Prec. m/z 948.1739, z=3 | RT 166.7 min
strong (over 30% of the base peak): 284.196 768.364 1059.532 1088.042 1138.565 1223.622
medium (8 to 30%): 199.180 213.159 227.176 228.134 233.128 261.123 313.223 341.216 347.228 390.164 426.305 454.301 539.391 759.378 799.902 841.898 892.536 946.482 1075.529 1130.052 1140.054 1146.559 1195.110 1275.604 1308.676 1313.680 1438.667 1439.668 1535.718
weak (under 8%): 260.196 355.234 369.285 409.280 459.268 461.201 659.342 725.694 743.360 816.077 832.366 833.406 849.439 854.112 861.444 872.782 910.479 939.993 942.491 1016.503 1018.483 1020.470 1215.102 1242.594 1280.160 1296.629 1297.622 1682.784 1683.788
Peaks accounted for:
y4 459.268
y6 659.342
y9 1016.503
y11 1242.594
y13^2+ 743.360
y14^2+ 799.902
y15^2+ 849.439
y17^2+ 946.482
y19^2+ 1059.532
y20^2+ 1088.042
y21^2+ 1138.565
y22^2+ 1195.110
y23^2+ 1223.622
y24^2+ 1280.160
y25^2+ 1308.676
y25^3+ 872.782
y26^3+ 910.479
b2 227.176
b3 284.196
b5 454.301
y21-17^2+ 1130.052
y23-17^2+ 1215.102
a2 199.180
a5 426.305
precursor-17^3+ 942.491
internal-VL 213.159
internal-GLG 228.134
internal-LGLG 341.216
Leading candidate: ILGLGITGPEGHVLSRPEEVEAEAVNR (very strong, 99%)
Mods: none
Elemental formula: C123H204N36O41
Calculated mass: 2841.4985 Da
Precursor error: +0.5 ppm
Cleavages seen: 16 of 26
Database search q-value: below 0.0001
Species: Danio rerio
Residues the ladder does not order: P9-E10, G11-H12, S15-R16, P17-E18, E19-E21, A22-E23, A24-R27

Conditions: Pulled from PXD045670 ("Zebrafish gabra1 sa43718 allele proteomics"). Sample source (organism): Danio rerio. Proteomics of whole brain homogenates from zebrafish larvae carrying the gabra1 sa43718 nonsense allele compared with wildtype siblings. Pools of nine brains per genotype with two biological replicates were analysed to find proteins with abnormal expression after loss of gabra1 function. Recorded for this sample: material: whole brain homogenate. Proteolysis was carried out with trypsin. Spectra from Q Exactive.